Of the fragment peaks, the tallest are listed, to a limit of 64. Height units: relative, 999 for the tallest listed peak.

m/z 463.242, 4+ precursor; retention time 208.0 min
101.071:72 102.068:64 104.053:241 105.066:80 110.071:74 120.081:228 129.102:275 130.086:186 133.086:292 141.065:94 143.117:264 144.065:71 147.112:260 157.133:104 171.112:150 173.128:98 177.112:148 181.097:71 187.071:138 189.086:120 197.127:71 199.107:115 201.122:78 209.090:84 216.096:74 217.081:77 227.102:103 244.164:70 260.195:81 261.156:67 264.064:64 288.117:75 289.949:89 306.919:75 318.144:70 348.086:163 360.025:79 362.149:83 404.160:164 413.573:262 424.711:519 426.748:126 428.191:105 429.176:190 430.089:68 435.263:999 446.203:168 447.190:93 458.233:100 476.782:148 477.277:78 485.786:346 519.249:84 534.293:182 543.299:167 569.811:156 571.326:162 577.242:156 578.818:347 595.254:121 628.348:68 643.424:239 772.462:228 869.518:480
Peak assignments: 147.112 is y1 | 260.195 is y2 | 643.424 is y5 | 772.462 is y6 | 869.518 is y7 | 435.263 is y7^2 | 485.786 is y8^2 | 543.299 is y9^2 | 578.818 is y10^2 | 628.348 is y11^2 | 216.096 is b2 | 595.254 is b5 | 129.102 is y1-18 | 130.086 is y1-17 | 426.748 is y7-17^2 | 476.782 is y8-18^2 | 477.277 is y8-17^2 | 534.293 is y9-18^2 | 569.811 is y10-18^2 | 446.203 is b4-18 | 447.190 is b4-17 | 577.242 is b5-18 | 101.071 is a1 | 143.117 is internal VA-28 | 171.112 is internal VA | 181.097 is internal TP-18 | 187.071 is internal AD | 189.086 is internal DT-28 | 199.107 is internal TP | 209.090 is internal PE-18 | 217.081 is internal DT | 227.102 is internal PE | 288.117 is internal ADT | 104.053 is immonium M | 120.081 is immonium F
Top candidate: QSFTMVADTPENLRLK
Reliability: confident, 99%
Chemical formula: C80H132N22O26S
Theoretical neutral mass: 1848.9404 Da
Intensity explained: 65%
Bonds covered: 10 of 15
Organism: Homo sapiens
Observed mass: 1848.939 Da
Order not fixed by the main ion series: Q1-S2, F3-M5, N12-R14

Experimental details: Sample: Homo sapiens. Sample details: material: colorectal tissue, microdissected cells (FFPE); clinical group: normal mucosa. The protein sample was treated with trypsin for digestion. Fragmentation | HCD.